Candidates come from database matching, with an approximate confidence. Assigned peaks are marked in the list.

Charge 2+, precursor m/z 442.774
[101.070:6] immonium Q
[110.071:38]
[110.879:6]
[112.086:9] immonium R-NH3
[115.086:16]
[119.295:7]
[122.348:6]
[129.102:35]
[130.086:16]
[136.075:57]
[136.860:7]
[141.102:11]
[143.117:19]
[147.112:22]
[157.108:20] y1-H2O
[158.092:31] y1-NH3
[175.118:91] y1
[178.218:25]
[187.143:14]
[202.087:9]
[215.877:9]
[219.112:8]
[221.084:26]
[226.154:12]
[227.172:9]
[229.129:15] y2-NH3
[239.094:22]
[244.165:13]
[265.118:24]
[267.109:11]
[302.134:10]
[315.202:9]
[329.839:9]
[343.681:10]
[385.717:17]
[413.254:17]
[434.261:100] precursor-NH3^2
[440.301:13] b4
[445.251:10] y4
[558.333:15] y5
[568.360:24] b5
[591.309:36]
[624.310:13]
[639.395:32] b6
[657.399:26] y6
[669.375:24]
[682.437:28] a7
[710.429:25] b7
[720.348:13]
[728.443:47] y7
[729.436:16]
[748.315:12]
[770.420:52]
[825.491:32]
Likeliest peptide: RAVLQAAR
Confidence: secure, 99%
Mods: none | Molecular formula: C37H69N15O10 | Calculated monoisotopic mass: 883.5352 Da | Intensity explained: 42% | Cleavages seen: 7 of 7 | Protein's organism: Homo sapiens

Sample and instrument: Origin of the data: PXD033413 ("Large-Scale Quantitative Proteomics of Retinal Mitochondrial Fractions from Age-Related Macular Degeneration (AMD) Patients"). Taxonomy: Homo sapiens. Recorded for this sample: material: retinal pigment epithelium, organelle-enriched fraction; clinical group: no AMD (Minnesota Grading System stage 1). Proteins were digested with trypsin. Note that the instrument was Orbitrap Fusion Lumos.